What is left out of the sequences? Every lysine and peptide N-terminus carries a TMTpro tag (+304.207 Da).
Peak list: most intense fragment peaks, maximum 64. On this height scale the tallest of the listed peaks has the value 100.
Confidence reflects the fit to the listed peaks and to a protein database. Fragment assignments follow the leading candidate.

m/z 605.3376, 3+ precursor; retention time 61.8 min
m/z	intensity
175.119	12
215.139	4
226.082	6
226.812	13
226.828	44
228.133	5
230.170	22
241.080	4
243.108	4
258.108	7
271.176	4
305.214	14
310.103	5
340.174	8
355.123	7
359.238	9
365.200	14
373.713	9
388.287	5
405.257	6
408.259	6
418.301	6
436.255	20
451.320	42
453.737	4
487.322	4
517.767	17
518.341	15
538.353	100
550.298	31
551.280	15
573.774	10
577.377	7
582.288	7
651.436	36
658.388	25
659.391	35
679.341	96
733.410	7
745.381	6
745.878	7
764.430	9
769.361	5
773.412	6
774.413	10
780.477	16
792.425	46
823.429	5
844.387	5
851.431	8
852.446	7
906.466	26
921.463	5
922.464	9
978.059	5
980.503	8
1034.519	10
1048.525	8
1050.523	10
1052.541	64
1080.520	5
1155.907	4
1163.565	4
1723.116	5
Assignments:
ion	m/z
y1	451.320
y2	538.353
y3	651.436
y4	780.477
b1	436.255
b2	550.298
b3	679.341
b4	792.425
b5	906.466
b6	1034.519
b7	1163.565
b4-18	774.413
a1	408.259
a4	764.430
internal-LN	228.133
internal-NQ	243.108
internal-QE	258.108
tag ion	305.214
Peptide candidates:
1. MNELNQEISK | 99%
Modifications: only the fixed ones
Chemical formula: C65[13C]14H134N16[15N]4O25S
Mass error: +0.5 ppm
Matched intensity: 50%
Bond coverage: 9 of 9
Residues the ladder does not order: none

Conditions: The proteins were cleaved with trypsin. For these measurements the instrument was Orbitrap Fusion Lumos.